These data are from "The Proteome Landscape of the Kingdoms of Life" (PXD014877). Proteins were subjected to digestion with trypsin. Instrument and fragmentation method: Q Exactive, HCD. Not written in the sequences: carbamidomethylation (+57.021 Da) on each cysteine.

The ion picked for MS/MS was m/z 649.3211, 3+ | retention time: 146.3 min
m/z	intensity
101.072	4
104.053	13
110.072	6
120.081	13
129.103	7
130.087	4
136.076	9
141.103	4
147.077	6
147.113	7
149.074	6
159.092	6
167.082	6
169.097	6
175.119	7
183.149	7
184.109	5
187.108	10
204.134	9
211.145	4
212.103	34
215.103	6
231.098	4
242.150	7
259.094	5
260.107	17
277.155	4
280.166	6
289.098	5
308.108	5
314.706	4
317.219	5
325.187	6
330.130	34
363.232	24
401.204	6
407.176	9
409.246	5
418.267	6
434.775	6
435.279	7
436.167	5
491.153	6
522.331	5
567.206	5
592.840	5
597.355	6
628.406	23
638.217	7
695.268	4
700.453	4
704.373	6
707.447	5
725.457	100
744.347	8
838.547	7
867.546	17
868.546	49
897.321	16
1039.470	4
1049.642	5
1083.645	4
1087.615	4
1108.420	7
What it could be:
- MQFCQSDPNLPPLTIGK: 99%
Modified residues: only the fixed ones; Elemental formula: C85H136N22O26S2; Monoisotopic mass: 1944.9438 Da; Mass error: -1.2 ppm; Matched intensity: 60%; Bond coverage: 12 of 16; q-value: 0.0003; Source protein: phosphoinositide 5-phosphatase (INPP5B, A0A8V0YD39); Location: 567-583; Organism: Gallus gallus; Observed mass: 1944.941 Da; Residues the ladder does not order: M1-Q2, S6-D7, P8-N9, P12-L13
Fragment assignments: 101.07: imm Q; 104.05: imm M; 120.08: imm F; 129.10: y1-H2O+; 130.09: y1-NH3+; 147.11: y1+; 183.15: int(LP-CO); 184.11: int(PN-CO); 187.11: y2-NH3+; 204.13: y2+; 211.15: int(LP); 212.10: int(PN); 260.11: b2+; 289.10: int(CQ); 308.11: int(FC); 314.71: y6++; 317.22: y3+; 325.19: int(PNL); 363.23: y7++; 407.18: b3+; 409.25: int(PPLT); 418.27: y4+; 436.17: int(QFC); 491.15: int(CQSD); 522.33: int(PPLTI); 567.21: b4+; 628.41: y6+; 695.27: b5+; 707.45: y7-H2O+; 725.46: y7+; 838.55: y8+; 897.32: b7+; 1049.64: y10+; 1108.42: b9+